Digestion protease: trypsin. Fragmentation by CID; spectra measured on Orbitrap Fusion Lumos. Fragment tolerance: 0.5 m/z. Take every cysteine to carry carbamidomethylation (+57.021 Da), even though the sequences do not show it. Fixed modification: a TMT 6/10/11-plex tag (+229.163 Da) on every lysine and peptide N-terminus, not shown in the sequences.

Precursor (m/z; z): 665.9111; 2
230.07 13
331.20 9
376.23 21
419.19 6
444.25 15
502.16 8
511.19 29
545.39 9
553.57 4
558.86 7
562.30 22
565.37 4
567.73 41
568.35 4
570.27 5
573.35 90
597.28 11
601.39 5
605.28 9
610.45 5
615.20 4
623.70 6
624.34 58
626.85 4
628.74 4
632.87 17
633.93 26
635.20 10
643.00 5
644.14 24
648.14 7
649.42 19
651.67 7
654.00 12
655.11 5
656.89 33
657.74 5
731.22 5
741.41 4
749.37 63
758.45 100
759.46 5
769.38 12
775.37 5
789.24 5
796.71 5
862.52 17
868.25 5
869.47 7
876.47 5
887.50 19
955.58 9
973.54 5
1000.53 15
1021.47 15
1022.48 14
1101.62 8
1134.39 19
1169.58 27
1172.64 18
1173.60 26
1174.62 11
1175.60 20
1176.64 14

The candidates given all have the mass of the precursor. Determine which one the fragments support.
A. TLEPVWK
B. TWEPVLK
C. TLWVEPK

Answer: A
Matched b and y ions by option: 10 for A, 4 for B and 6 for C.

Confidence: strong, 95%
Assignments:
mz,ion
376.23,y1
562.30,y2
758.45,y4
887.50,y5
1000.53,y6
331.20,b1
444.25,b2
573.35,b3
769.38,b5
955.58,b6
869.47,y5-18
545.39,a3 or y2-17
656.89,precursor-18^2
759.46,y4 13C